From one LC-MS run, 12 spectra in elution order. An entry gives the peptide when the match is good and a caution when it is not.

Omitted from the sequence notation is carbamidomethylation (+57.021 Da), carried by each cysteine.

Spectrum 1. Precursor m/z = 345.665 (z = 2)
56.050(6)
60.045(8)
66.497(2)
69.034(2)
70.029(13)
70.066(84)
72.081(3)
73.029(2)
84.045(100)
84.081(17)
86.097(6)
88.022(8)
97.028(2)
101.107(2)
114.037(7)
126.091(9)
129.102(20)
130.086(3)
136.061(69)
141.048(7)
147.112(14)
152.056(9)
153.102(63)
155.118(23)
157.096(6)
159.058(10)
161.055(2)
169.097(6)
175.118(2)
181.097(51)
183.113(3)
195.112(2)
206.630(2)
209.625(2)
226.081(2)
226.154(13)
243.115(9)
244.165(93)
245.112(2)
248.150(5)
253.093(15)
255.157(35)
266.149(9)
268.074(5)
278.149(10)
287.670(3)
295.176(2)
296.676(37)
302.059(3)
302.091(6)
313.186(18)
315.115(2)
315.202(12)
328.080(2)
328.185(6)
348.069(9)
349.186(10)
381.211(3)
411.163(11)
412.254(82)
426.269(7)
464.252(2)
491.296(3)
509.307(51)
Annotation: -
Sequences that fit: no confident match

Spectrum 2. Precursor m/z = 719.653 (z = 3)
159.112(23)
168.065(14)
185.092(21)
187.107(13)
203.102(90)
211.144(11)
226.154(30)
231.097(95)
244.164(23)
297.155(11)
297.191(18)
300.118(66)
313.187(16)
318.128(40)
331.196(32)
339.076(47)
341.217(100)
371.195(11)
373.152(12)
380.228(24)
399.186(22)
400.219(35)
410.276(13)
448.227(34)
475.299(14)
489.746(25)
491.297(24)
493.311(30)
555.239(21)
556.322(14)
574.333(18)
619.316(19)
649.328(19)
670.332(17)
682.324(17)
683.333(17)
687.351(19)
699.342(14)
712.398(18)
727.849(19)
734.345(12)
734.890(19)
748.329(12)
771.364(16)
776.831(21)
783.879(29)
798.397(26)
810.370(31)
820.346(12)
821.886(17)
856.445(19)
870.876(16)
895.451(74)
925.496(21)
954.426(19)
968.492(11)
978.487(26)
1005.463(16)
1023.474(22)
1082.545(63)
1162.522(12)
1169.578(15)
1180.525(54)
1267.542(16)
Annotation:
331.20,y3
810.37,y7
954.43,y9
1180.53,y11
1267.54,y12
748.33,y14^2
776.83,y15^2
820.35,y16^2
870.88,y17^2
231.10,b2
318.13,b3
313.19,y3-18
400.22,y4-98
712.40,y7-98
856.45,y9-98
1082.55,y11-98
1162.52,y11-18
1169.58,y12-98
699.34,y14-98^2
727.85,y15-98^2
771.36,y16-98^2
821.89,y17-98^2
300.12,b3-18
399.19,b4-18
203.10,a2
159.11,int SV-28
185.09,int SP
187.11,int SV
373.15,int SGPM
555.24,int PEGSPS
Sequences that fit: {"TESVTSGPMSPEGSPSKS(+79.97)PSK": 0.85, "TESVTSGPMSPEGSPSKSPS(+79.97)K": 0.10}
Formula: C85H142N23O38PS
Cleavages seen: 11 of 20
Source protein: Adducin 2 (ADD2, F7CGX1)
Residues whose order the peaks leave open: T1-E2, P8-M9, P11-E12, G13-S14, P15-S18, P19-K21

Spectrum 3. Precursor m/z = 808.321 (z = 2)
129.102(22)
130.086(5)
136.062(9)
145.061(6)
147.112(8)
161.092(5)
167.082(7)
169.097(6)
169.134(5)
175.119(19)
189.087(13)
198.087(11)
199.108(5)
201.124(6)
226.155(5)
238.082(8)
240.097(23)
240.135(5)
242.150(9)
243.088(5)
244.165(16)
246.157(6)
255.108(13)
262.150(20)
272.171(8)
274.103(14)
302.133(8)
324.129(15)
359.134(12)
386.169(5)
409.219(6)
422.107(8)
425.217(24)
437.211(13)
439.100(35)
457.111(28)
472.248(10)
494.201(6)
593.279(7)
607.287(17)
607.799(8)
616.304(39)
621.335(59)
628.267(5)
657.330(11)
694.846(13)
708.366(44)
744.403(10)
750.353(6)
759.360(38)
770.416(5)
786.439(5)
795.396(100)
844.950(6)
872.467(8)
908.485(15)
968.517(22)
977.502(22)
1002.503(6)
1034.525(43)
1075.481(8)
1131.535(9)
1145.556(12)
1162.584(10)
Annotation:
175.12,y1
262.15,y2
425.22,y3
621.34,y5
708.37,y6
795.40,y7
908.49,y8
1075.48,y9
189.09,b2
977.50,y9-98
1034.53,y10-98
1162.58,y11-98
386.17,b4-98
161.09,a2
201.12,int IS
Sequences that fit: {"STS(+79.97)QGS(+79.97)ISSPVYSR": 0.90}
Formula: C60H100N18O30P2
Cleavages seen: 9 of 13
Residues whose order the peaks leave open: S1-T2, S3-G5, P10-V11

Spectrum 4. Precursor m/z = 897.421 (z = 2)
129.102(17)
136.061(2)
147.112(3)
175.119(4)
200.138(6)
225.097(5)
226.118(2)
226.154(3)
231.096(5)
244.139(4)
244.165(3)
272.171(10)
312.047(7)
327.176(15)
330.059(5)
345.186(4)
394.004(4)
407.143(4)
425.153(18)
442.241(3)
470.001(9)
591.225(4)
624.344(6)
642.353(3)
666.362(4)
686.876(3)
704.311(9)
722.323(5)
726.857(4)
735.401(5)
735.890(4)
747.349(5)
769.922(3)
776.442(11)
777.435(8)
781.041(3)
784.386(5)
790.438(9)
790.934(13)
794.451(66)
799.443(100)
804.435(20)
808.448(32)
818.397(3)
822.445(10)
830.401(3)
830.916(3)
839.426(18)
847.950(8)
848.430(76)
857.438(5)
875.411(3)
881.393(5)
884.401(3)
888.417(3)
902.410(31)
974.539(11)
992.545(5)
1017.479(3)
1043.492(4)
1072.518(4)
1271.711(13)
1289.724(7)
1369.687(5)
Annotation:
147.11,y1
244.17,y2
794.45,y7
1072.52,y9
1369.69,y12
244.14,b2
425.15,b3
722.32,b6
129.10,y1-18
226.15,y2-18
776.44,y7-18
974.54,y9-98
1271.71,y12-98
327.18,b3-98
407.14,b3-18
591.23,b5-18
624.34,b6-98
704.31,b6-18
902.41,b8-98
726.86,b13-98^2
848.43,prec-98^2
888.42,prec-18^2
Sequences that fit: {"SRT(+79.97)PSLPT(+79.97)PPAREPK": 0.70, "S(+79.97)RTPSLPT(+79.97)PPAREPK": 0.20}
Source protein: Microtubule-associated protein tau (MAPT, P57786)

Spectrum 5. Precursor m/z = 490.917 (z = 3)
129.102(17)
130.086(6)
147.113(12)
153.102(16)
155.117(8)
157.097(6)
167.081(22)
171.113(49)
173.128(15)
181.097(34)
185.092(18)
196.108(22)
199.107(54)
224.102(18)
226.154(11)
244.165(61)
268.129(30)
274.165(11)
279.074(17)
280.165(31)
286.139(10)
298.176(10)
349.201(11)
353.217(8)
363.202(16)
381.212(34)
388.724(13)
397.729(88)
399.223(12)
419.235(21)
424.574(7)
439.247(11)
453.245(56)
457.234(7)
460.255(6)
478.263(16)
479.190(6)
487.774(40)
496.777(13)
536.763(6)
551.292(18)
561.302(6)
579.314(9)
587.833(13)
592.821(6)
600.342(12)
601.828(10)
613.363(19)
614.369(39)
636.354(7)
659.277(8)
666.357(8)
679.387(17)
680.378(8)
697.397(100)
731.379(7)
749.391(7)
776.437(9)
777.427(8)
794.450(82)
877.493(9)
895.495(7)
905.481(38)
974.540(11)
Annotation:
147.11,y1
244.17,y2
600.34,y5
697.40,y6
349.20,y6^2
794.45,y7
397.73,y7^2
536.76,y9^2
457.23,y12^3
199.11,b2
286.14,b3
399.22,b4
129.10,y1-18
130.09,y1-17
226.15,y2-18
679.39,y6-18
776.44,y7-18
777.43,y7-17
388.72,y7-18^2
877.49,y8-98
439.25,y8-98^2
974.54,y9-98
487.77,y9-98^2
587.83,y11-98^2
636.35,y12-98^2
181.10,b2-18
268.13,b3-18
381.21,b4-18
478.26,b5-18
579.31,b6-98
659.28,b6-18
171.11,a2
157.10,int PS-28
167.08,int PS-18
185.09,int PS
279.07,int PT(+79.97)
280.17,int PSL-18
298.18,int PSL
479.19,int SLPT(+79.97)
551.29,int PPARE
Sequences that fit: {"TPSLPT(+79.97)PPAREPK": 0.98}
Formula: C62H104N17O22P
Cleavages seen: 9 of 12
Source protein: Microtubule-associated protein tau (MAPT, P57786)
Residues whose order the peaks leave open: P5-T6, A9-E11

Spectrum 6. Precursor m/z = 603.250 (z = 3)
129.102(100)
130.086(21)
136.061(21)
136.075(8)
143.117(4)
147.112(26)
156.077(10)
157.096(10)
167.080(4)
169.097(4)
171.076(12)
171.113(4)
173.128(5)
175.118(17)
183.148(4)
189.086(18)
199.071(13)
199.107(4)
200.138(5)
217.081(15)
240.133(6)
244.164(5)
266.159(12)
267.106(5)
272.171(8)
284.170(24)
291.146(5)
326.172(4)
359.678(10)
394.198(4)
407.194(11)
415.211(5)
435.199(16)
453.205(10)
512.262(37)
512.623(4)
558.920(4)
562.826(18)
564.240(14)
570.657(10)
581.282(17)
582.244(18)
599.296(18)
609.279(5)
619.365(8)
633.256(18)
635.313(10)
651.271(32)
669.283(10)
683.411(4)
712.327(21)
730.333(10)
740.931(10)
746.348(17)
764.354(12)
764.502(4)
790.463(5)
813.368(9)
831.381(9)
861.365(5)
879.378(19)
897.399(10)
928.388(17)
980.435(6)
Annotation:
147.11,y1
284.17,y2
415.21,y3
512.26,y4
217.08,b2
453.21,b4
582.24,b5
669.28,b6
897.40,b8
129.10,y1-18
130.09,y1-17
266.16,y2-18
581.28,y5-98
291.15,y5-98^2
712.33,y6-98
813.37,y7-98
407.19,y7-98^2
928.39,y8-98
199.07,b2-18
435.20,b4-18
564.24,b5-18
651.27,b6-18
764.35,b7-18
879.38,b8-18
980.44,b9-18
189.09,a2
267.11,int HE
Sequences that fit: {"ESVHESIDTMS(+79.97)PMHK": 0.80, "ESVHESIDT(+79.97)MSPMHK": 0.15}

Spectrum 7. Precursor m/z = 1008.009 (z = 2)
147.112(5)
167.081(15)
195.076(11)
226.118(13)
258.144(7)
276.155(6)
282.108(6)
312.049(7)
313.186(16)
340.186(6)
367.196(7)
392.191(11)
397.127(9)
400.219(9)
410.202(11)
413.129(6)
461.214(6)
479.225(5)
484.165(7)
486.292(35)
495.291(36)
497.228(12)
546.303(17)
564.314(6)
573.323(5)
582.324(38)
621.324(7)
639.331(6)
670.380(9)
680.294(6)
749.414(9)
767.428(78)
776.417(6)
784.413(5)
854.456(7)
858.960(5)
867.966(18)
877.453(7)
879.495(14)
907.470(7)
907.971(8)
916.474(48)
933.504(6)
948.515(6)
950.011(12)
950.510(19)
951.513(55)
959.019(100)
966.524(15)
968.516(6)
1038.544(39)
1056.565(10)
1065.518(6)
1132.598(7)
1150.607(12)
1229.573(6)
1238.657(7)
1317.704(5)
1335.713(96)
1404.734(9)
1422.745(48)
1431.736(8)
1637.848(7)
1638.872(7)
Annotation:
147.11,y1
276.16,y2
486.29,y4
573.32,y5
670.38,y6
767.43,y7
854.46,y8
951.51,y9
1038.54,y10
1238.66,y12
1335.71,y13
1422.75,y14
867.97,y17^2
680.29,b6
258.14,y2-18
749.41,y7-18
933.50,y9-18
1317.70,y13-18
1404.73,y14-18
858.96,y17-18^2
367.20,b4-98
495.29,b5-98
582.32,b6-98
879.50,b9-98
966.52,b10-98
1150.61,b12-98
1431.74,b15-98
959.02,prec-98^2
313.19,int PSK
340.19,int PLE
400.22,int PSKS
621.32,int PPSPLE
Sequences that fit: {"LS(+79.97)PSKSPSLSPSPPSPLEK": 0.95}
Formula: C86H144N21O32P
Cleavages seen: 13 of 18
Residues whose order the peaks leave open: L1-S2, P3-K5, S8-L9, P16-L17

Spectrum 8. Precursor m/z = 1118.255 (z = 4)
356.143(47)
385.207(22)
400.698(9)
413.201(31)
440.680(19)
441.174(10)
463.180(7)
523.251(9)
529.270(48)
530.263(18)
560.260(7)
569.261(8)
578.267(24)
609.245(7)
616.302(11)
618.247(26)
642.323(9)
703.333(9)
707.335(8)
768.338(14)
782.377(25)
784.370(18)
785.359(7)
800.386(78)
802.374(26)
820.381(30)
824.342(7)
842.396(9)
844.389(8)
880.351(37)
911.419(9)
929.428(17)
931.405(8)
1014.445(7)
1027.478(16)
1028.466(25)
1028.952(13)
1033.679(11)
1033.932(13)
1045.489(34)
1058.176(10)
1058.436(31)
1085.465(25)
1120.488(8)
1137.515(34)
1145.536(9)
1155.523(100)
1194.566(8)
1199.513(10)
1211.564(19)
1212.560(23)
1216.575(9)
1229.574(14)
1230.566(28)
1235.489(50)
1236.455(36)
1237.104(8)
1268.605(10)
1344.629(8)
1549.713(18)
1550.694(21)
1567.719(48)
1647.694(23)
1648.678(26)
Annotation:
529.27,y4
616.30,y5
703.33,y6
800.39,y7
400.70,y7^2
929.43,y8
1155.52,y10
578.27,y10^2
1268.61,y11
1567.72,y14
784.37,y14^2
1199.51,y21^2
820.38,b7
1045.49,b9
523.25,b9^2
1229.57,b11
782.38,y7-18
911.42,y8-18
1137.52,y10-18
569.26,y10-18^2
1549.71,y14-18
1550.69,y14-17
802.37,b7-18
1027.48,b9-18
1028.47,b9-17
1211.56,b11-18
356.14,int PEE
413.20,int PSDL
463.18,int YPSD
1212.56,b11-18 iso1
Sequences that fit: {"EFQTGKEPQPSPPAQETGYS(+79.97)TLAQSYPSDLPEEPSSPQER": 0.30, "EFQTGKEPQPSPPAQETGYST(+79.97)LAQSYPSDLPEEPSSPQER": 0.15, "EFQTGKEPQPSPPAQET(+79.97)GYSTLAQSYPSDLPEEPSSPQER": 0.15, "EFQTGKEPQPSPPAQETGYSTLAQS(+79.97)YPSDLPEEPSSPQER": 0.10}

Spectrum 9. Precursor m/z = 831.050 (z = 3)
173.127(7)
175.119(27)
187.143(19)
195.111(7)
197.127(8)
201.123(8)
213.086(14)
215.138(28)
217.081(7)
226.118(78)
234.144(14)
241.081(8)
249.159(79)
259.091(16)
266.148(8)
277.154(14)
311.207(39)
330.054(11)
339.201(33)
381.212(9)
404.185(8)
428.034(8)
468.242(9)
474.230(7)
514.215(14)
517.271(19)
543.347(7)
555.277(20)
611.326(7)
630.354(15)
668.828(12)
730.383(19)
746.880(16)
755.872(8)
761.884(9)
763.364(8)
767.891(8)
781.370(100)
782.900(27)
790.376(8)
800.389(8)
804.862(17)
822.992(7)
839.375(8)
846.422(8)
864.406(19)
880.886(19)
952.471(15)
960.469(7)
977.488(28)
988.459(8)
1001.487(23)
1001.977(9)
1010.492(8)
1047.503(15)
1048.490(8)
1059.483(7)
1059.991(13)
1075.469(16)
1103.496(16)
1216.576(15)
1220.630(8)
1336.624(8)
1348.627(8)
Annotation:
234.14,y2
381.21,y3
468.24,y4
555.28,y5
781.37,y7
1075.47,y9
804.86,y14^2
277.15,b2
763.36,y7-18
864.41,y8-98
977.49,y9-98
755.87,y14-98^2
839.38,y15-98^2
249.16,a2
226.12,int PGA
339.20,int LPGA
Sequences that fit: {"YLPGAITS(+79.97)PGEHILT(+79.97)PESSFSK": 0.90}
Formula: C106H165N25O40P2
Cleavages seen: 8 of 21
Residues whose order the peaks leave open: Y1-L2, P3-S8, P9-I13, L14-T15, P16-E17, S21-K22

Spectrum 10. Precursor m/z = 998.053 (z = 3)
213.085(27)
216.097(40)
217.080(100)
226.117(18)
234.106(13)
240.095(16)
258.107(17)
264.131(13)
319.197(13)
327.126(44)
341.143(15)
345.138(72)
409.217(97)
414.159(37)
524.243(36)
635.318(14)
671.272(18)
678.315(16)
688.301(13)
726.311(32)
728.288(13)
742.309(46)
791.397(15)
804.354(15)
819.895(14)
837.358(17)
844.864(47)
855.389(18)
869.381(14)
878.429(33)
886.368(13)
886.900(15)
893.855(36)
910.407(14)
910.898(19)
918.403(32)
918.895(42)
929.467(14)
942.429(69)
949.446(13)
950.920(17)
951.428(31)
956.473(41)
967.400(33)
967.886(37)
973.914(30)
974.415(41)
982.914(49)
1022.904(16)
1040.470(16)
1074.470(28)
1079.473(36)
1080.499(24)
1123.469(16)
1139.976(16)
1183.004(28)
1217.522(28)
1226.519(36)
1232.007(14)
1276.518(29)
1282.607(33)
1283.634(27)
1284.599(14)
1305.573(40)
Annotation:
409.22,y3
524.24,y4
671.27,y5
742.31,y6
855.39,y7
942.43,y8
1079.47,y9
1305.57,y11
893.86,y15^2
967.40,y16^2
217.08,b2
345.14,b3
678.32,y6-64
791.40,y7-64
878.43,y8-64
728.29,y12-17^2
844.86,y15-98^2
918.40,y16-98^2
982.91,y17-98^2
1022.90,y17-18^2
1232.01,y21-98^2
327.13,b3-18
414.16,b4-18
216.10,int QS
240.10,int EQ-18
258.11,int EQ
Sequences that fit: {"SEQSSMS(+79.97)IEFGQES(+79.97)PEHSLAM(+15.99)DFSR": 0.70, "SEQSS(+79.97)MSIEFGQES(+79.97)PEHSLAM(+15.99)DFSR": 0.15, "SEQS(+79.97)SMSIEFGQES(+79.97)PEHSLAM(+15.99)DFSR": 0.10}

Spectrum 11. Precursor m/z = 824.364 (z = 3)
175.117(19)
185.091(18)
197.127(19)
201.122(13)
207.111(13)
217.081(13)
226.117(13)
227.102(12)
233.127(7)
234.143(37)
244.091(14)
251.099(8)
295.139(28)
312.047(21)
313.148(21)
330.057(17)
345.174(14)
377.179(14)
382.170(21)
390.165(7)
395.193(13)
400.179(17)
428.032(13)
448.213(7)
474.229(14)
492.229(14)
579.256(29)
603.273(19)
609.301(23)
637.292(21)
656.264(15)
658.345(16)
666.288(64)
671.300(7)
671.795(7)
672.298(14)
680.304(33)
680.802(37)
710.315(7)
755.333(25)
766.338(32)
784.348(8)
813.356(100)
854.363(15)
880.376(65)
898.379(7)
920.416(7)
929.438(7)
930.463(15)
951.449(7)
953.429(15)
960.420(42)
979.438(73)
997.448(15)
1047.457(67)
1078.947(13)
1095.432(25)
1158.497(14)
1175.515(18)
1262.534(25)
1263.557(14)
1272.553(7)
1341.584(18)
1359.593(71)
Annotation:
234.14,y2
492.23,y4
579.26,y5
666.29,y6
813.36,y7
960.42,y8
1047.46,y9
1175.52,y10
1262.53,y11
1359.59,y12
680.30,y12^2
345.17,y3-18
1158.50,y10-17
1341.58,y12-18
671.30,y12-18^2
671.80,y12-17^2
1095.43,b9-17
185.09,int PS
197.13,int VP
217.08,int SE
244.09,int EN
295.14,int PSQ-18
313.15,int PSQ
382.17,int SFF
390.17,int PYE
400.18,int PSQS
603.27,int PYENV
680.80,y12^2 iso1
Sequences that fit: {"QITS(+79.97)PYENVPSQSFFSSEESK": 0.65, "QITSPY(+79.97)ENVPSQSFFSSEESK": 0.15, "QIT(+79.97)SPYENVPSQSFFSSEESK": 0.10}

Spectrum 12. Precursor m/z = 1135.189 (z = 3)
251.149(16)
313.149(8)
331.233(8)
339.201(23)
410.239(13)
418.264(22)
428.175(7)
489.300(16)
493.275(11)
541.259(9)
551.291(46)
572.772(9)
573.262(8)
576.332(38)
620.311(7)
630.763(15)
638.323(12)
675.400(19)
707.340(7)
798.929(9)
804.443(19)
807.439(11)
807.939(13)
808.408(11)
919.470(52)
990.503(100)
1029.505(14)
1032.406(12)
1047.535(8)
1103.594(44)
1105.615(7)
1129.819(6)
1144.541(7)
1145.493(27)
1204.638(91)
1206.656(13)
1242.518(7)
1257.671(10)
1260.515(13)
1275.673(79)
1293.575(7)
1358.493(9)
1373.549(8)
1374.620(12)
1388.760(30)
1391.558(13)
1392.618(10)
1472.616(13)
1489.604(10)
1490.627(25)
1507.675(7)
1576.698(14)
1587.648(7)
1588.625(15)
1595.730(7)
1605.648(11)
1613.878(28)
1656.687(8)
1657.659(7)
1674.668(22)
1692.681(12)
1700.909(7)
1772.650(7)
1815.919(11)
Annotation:
331.23,y3
418.26,y4
489.30,y5
576.33,y6
675.40,y7
804.44,y8
919.47,y9
990.50,y10
1103.59,y11
1204.64,y12
1275.67,y13
1388.76,y14
1613.88,y16
807.44,y16^2
1700.91,y17
1815.92,y18
251.15,b2
551.29,b5
638.32,b6
1358.49,b12
1257.67,y13-18
798.93,y16-17^2
620.31,b6-18
707.34,b7-98
1032.41,b10-98
1145.49,b11-98
1260.52,b12-98
630.76,b12-98^2
1391.56,b13-98
1490.63,b14-98
1605.65,b15-98
1692.68,b16-98
1772.65,b16-18
313.15,int SPQ
339.20,int PQL
410.24,int PQLA
428.18,int DSPQ
807.94,y16^2 iso1
Sequences that fit: {"HLSNVSS(+79.97)TGS(+79.97)IDMVDSPQLATLADEVSASLAK": 0.45, "HLSNVSST(+79.97)GS(+79.97)IDMVDSPQLATLADEVSASLAK": 0.25, "HLSNVSS(+79.97)T(+79.97)GSIDMVDSPQLATLADEVSASLAK": 0.25}

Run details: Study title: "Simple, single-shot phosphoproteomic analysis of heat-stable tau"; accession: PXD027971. Species listed for the study: Macaca mulatta and Rattus norvegicus. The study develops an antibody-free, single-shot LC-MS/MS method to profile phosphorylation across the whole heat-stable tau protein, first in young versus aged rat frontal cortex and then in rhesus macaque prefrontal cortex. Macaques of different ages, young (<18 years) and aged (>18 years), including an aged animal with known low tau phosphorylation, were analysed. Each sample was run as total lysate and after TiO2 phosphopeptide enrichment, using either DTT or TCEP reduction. Recorded for this sample: material: dorsolateral prefrontal cortex; time: 25.3 years of age; age group: aged; extract: heat-stable fraction, TiO2 phosphopeptide enrichment. Enzyme: trypsin. Data acquired on Q Exactive.